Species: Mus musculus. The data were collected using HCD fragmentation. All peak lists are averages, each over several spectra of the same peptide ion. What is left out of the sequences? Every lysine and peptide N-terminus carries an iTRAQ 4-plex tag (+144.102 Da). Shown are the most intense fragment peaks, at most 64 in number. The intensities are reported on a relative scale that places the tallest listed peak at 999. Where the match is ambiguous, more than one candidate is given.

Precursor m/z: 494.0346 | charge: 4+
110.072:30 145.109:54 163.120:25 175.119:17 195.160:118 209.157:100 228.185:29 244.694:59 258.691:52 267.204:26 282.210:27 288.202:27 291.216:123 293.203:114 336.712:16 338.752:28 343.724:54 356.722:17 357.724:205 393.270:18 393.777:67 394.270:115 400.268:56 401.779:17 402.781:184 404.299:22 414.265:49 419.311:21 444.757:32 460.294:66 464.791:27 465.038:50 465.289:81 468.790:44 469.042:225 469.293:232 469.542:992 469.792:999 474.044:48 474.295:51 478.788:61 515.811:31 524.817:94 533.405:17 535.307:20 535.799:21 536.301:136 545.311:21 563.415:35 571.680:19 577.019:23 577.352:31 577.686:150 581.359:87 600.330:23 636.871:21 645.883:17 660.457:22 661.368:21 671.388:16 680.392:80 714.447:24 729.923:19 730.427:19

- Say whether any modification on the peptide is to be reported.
  Yes, it carries phosphorylation on S3.

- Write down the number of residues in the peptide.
  It has 11 residues.

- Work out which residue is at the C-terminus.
  It is lysine (K).

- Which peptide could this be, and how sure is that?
  KVS[Phospho]EIEDQLKK - 99%

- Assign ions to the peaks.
  prec-H3PO4⁴⁺ iso1 = 469.792, prec-H3PO4⁴⁺ = 469.542, b4-H3PO4²⁺ = 357.724, y4²⁺ = 402.781, b7-H3PO4²⁺ = 536.301, y1 = 291.216, y4-NH3²⁺ = 394.270, b3-H3PO4²⁺ = 293.203, b1²⁺ = 209.157, y6²⁺ = 524.817, y7²⁺ = 581.359, y9-H3PO4²⁺ = 680.392, y5²⁺ = 460.294, b6-H3PO4²⁺ = 478.788, cleaved tag = 145.109, b2²⁺ = 258.691, b5-H3PO4²⁺ = 414.265, y2 = 563.415, y6-H2O²⁺ = 515.811, y3²⁺ = 338.752, y2²⁺ = 282.210, b4-H3PO4 = 714.447, b8-H3PO4²⁺ = 600.330, y8-H2O²⁺ = 636.871, y10-H3PO4²⁺ iso1 = 730.427, y10-H3PO4²⁺ = 729.923, y8²⁺ = 645.883